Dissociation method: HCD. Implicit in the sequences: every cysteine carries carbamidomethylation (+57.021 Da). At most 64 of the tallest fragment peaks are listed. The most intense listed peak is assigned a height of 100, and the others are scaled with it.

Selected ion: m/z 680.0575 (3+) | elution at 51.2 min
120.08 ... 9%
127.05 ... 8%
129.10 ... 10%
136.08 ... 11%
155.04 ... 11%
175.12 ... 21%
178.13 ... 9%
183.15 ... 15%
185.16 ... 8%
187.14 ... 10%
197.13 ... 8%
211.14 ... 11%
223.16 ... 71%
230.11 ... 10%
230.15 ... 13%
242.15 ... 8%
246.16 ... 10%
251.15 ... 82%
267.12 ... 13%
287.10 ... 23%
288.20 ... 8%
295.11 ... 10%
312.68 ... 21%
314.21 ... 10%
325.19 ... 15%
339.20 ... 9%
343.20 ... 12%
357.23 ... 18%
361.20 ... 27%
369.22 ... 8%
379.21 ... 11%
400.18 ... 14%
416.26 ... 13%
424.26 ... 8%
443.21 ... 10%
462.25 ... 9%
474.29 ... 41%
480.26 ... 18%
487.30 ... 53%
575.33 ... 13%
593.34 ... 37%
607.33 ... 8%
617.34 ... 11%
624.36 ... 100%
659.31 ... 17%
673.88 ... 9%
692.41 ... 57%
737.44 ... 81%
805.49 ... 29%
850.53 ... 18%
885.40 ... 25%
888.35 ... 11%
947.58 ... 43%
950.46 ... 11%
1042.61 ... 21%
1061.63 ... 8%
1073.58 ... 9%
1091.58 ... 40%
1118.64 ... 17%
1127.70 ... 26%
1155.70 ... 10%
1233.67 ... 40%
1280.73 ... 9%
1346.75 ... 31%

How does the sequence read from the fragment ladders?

Precursor neutral mass is 2037.151 Da (m/z 680.0575, charge state 3+).

We read the y series from the C-terminus, starting from water plus a proton (19.018):
y1 175.12: +156.10 = R
y2 288.20: +113.08 = L/I
y3 416.26: +128.06 = Q
y4 487.30: +71.04 = A
y5 624.36: +137.06 = H
y6 737.44: +113.08 = L/I
y7 850.53: +113.09 = L/I
y8 947.58: +97.05 = P
y9 1061.63: +114.05 = N
y10 1118.64: +57.01 = G
y11 1233.67: +115.03 = maybe D
y12 1346.75: +113.08 = L/I
What is left from the last y ion to MH+: 691.41 = an open gap

b series (read from the N-terminus; start 1.007, a proton):
b2 251.15: +250.14 = tentatively H + L/I, order unknown
b3 379.21: +128.06 = Q
b4 480.26: +101.05 = T
b5 593.34: +113.08 = L/I
b6 692.41: +99.07 = V
b7 805.49: +113.08 = L/I
b ion 1091.58: +286.09 = an open gap

The steps fix {250.14}QTLVL{115.03}GNPLLHAQLR, where a mass stands for residues that they leave open. Each L may be isoleucine.

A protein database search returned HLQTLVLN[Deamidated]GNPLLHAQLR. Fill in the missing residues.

The gap of 250.14 is HL, calculated 250.143.
The gap of 115.03 is N[Deamidated], calculated 115.027.
The whole peptide comes to 2037.148 Da, against 2037.151 measured.

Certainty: 98%
Ion assignments: 175.12 y1; 288.20 y2; 416.26 y3; 487.30 y4; 624.36 y5; 312.68 y5 2+; 737.44 y6; 369.22 y6 2+; 850.53 y7; 947.58 y8; 474.29 y8 2+; 1061.63 y9; 1118.64 y10; 1233.67 y11; 617.34 y11 2+; 1346.75 y12; 673.88 y12 2+; 251.15 b2; 379.21 b3; 480.26 b4; 593.34 b5; 692.41 b6; 805.49 b7; 1091.58 b10; 607.33 y5-NH3; 361.20 b3-H2O; 462.25 b4-H2O; 575.33 b5-H2O; 223.16 a2; 183.15 int. PL-CO; 211.14 int. PL; 230.11 int. QT; 242.15 int. LQ; 287.10 int. N[Deamidated]GN; 314.21 int. TLV; 325.19 int. NPL; 343.20 int. LQT; 400.18 int. LN[Deamidated]GN